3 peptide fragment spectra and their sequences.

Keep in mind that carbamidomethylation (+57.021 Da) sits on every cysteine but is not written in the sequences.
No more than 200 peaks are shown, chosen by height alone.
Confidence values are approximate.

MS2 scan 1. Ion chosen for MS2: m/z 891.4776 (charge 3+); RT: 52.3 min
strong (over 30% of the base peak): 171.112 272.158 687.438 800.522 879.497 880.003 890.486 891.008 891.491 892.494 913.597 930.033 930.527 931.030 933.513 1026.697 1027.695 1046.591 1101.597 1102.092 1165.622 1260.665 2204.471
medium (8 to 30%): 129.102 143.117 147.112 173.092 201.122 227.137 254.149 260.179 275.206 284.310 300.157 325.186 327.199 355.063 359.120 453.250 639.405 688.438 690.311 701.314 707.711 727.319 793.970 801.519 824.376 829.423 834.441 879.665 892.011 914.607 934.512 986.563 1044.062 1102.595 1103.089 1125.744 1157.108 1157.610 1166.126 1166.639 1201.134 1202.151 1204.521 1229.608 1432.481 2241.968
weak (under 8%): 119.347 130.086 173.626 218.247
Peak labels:
913.597,y8+
1125.744,y10+
879.497,y17++
930.033,y18++
986.563,y19++
1044.062,y20++
1101.597,y21++
1165.622,y22++
1201.134,y23++
171.112,b2+
272.158,b3+
701.314,b7+
1157.108,y22-NH3++
254.149,b3-H2O+
325.186,b4-H2O+
453.250,b5-H2O+
143.117,a2+
300.157,internal IGE
359.120,internal QDD
880.003,y17++ iso1
914.607,y8+ iso1
930.527,y18++ iso1
931.030,y18++ iso2
1102.092,y21++ iso1
1102.595,y21++ iso2
1103.089,y21++ iso3
1157.610,y22-NH3++ iso1
1166.126,y22++ iso1
What it could be:
  VATAQDDITGDGTTSNVLIIGELLKQ - good, 90%
Mods: none; Explained intensity: 45%

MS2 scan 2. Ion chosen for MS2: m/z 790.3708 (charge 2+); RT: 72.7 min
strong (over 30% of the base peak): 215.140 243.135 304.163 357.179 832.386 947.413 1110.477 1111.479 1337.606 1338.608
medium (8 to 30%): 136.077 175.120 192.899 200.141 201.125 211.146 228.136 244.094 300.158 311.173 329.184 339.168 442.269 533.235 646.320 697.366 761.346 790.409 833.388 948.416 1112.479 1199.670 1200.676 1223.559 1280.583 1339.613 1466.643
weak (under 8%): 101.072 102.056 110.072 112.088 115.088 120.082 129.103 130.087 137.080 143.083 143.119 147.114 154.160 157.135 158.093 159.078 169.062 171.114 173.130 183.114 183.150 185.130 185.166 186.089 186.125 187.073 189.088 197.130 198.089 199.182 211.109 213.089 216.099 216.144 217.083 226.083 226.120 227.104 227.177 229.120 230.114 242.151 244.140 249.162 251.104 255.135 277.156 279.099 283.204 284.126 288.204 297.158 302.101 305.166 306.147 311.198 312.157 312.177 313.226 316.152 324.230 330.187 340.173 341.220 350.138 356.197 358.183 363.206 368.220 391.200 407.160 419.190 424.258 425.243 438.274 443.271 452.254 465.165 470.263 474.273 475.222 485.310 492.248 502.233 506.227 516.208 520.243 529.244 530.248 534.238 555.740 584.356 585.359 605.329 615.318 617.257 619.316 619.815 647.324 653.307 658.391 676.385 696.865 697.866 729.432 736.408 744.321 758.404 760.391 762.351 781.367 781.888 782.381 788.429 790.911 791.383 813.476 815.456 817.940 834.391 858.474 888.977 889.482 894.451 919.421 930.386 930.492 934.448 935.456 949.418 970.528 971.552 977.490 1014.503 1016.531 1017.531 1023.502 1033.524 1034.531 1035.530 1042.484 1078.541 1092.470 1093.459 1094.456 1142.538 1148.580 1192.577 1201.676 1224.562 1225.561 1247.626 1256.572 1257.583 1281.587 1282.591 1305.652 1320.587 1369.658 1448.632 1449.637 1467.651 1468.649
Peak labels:
175.120,y1+
304.163,y2+
419.190,y3+
533.235,y4+
646.320,y5+
761.346,y6+
832.386,y7+
947.413,y8+
1110.477,y9+
555.740,y9++
1223.559,y10+
1280.583,y11+
1337.606,y12+
1466.643,y13+
243.135,b2+
300.158,b3+
357.179,b4+
470.263,b5+
158.093,y1-NH3+
516.208,y4-NH3+
744.321,y6-NH3+
930.386,y8-NH3+
1092.470,y9-H2O+
1093.459,y9-NH3+
1320.587,y12-NH3+
1448.632,y13-H2O+
339.168,b4-H2O+
452.254,b5-H2O+
615.318,b6-H2O+
215.140,a2+
329.184,a4+
442.269,a5+
781.367,parent-H2O++
143.119,internal GI-CO
159.078,internal EG-CO
169.062,internal EG-H2O
171.114,internal GI
187.073,internal EG
200.141,internal LN-CO
201.125,internal DL-CO
226.083,internal EGG-H2O
228.136,internal LN
229.120,internal DL
244.094,internal EGG
249.162,internal IY-CO
251.104,internal YD-CO
277.156,internal IY
279.099,internal YD
302.101,internal DAD
350.138,internal YDA
391.200,internal GGIY
465.165,internal YDAD
102.056,immonium E
112.088,immonium R-NH3
136.077,immonium Y
137.080,immonium Y iso1
216.144,a2+ iso1
244.140,b2+ iso1
305.166,y2+ iso1
330.187,a4+ iso1
340.173,b4-H2O+ iso1
358.183,b4+ iso1
443.271,a5+ iso1
534.238,y4+ iso1
647.324,y5+ iso1
762.351,y6+ iso1
833.388,y7+ iso1
834.391,y7+ iso2
948.416,y8+ iso1
949.418,y8+ iso2
1094.456,y9-NH3+ iso1
1111.479,y9+ iso1
1112.479,y9+ iso2
1224.562,y10+ iso1
1225.561,y10+ iso2
1281.587,y11+ iso1
1282.591,y11+ iso2
1338.608,y12+ iso1
1339.613,y12+ iso2
1449.637,y13-H2O+ iso1
1467.651,y13+ iso1
1468.649,y13+ iso2
What it could be:
  IEGGIYDADLNDER - firm, 99%
Mods: none; Explained intensity: 75%

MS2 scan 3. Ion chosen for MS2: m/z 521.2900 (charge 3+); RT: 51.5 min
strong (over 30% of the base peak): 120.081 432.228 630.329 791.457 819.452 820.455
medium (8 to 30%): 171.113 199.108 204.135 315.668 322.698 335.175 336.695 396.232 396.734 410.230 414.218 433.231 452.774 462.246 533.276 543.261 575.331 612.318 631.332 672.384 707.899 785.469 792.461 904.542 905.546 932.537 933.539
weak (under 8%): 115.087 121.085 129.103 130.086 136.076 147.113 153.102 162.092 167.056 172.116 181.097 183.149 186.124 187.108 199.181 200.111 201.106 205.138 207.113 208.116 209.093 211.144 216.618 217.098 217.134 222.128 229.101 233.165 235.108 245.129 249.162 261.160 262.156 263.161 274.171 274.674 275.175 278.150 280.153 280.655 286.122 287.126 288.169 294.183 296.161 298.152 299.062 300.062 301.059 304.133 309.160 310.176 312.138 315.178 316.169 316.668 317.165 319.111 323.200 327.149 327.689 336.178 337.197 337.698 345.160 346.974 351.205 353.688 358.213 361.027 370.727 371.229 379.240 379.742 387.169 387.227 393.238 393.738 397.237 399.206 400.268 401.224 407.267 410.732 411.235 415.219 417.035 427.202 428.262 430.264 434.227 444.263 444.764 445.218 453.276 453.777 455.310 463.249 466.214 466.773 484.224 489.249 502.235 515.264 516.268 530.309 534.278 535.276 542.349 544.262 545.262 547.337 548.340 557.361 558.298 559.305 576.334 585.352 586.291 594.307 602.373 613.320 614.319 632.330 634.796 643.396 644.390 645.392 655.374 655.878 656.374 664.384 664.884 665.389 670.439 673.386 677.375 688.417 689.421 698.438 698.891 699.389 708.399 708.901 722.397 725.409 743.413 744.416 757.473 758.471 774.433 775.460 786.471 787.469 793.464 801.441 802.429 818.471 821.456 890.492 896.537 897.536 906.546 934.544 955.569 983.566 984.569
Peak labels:
147.113,y1+
204.135,y2+
335.175,y3+
432.228,y4+
216.618,y4++
533.276,y5+
630.329,y6+
315.668,y6++
743.413,y7+
129.103,y1-H2O+
130.086,y1-NH3+
186.124,y2-H2O+
187.108,y2-NH3+
317.165,y3-H2O+
414.218,y4-H2O+
515.264,y5-H2O+
612.318,y6-H2O+
725.409,y7-H2O+
558.298,b4-NH3+
171.113,internal PT-CO
181.097,internal PT-H2O
183.149,internal LP-CO
199.108,internal PT
201.106,internal PM-CO
211.144,internal LP
217.134,internal PF-CO
229.101,internal PM
233.165,internal FL-CO
245.129,internal PF
261.160,internal FL
278.150,internal PTP-H2O
286.122,internal PMG
296.161,internal PTP
358.213,internal LPF
387.169,internal TPMG
427.202,internal PTPM
484.224,internal PTPMG
120.081,immonium F
136.076,immonium Y
121.085,immonium F iso1
172.116,internal PT-CO iso1
200.111,internal PT iso1
205.138,y2+ iso1
287.126,internal PMG iso1
316.169,y6++ iso1
316.668,y6++ iso2
336.178,y3+ iso1
415.219,y4-H2O+ iso1
433.231,y4+ iso1
516.268,y5-H2O+ iso1
534.278,y5+ iso1
613.320,y6-H2O+ iso1
614.319,y6-H2O+ iso2
631.332,y6+ iso1
632.330,y6+ iso2
744.416,y7+ iso1
What it could be:
  [+42.0106]-QYKLPFLPTPMGK - firm, 99%
Mods: acetylation on the N-terminus; Explained intensity: 41%

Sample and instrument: The sample was sourced from Homo sapiens. Ions fragmented via HCD.